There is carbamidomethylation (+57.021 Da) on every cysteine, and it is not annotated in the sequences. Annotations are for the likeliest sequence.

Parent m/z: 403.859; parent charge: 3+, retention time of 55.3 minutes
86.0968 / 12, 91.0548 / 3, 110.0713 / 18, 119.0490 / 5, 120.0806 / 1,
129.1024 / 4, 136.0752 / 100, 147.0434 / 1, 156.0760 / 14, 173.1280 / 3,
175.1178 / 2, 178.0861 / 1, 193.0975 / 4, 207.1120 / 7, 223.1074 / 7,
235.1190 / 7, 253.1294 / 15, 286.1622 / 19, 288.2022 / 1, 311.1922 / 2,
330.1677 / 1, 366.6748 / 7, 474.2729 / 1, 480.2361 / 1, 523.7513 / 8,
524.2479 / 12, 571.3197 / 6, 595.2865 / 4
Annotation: y1 +H (156.0760) | y2 +P (253.1294) | y5 +AEA (524.2479) | y6 +A (595.2865) | y7^2 +H (366.6748) | y9^2 +LN (480.2361) | y10^2 +S (523.7513) | y2-18 (235.1190) | a2 (223.1074) | immonium L/I (86.0968) | immonium H (110.0713) | immonium Y (136.0752)
Candidate sequences:
1. YSLNHAAEAPH (secure)
Mods: none
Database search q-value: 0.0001
Protein's organism: Pseudomonas putida
Stretches of unproven order: L3-N4, A7-A9

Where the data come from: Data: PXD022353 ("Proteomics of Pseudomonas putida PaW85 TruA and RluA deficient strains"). Sample species: Pseudomonas putida KT2440. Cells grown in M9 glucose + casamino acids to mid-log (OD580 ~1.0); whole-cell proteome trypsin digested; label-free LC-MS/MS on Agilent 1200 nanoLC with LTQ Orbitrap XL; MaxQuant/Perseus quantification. Experimental condition: strain: PaW85 (KT2440 isogenic); material: whole cells; genotype: rluA deletion; medium: M9 glucose + casamino acids; time: mid-log phase. Cleavage enzyme: trypsin. The mass spectrometer used for acquisition was LTQ Orbitrap XL.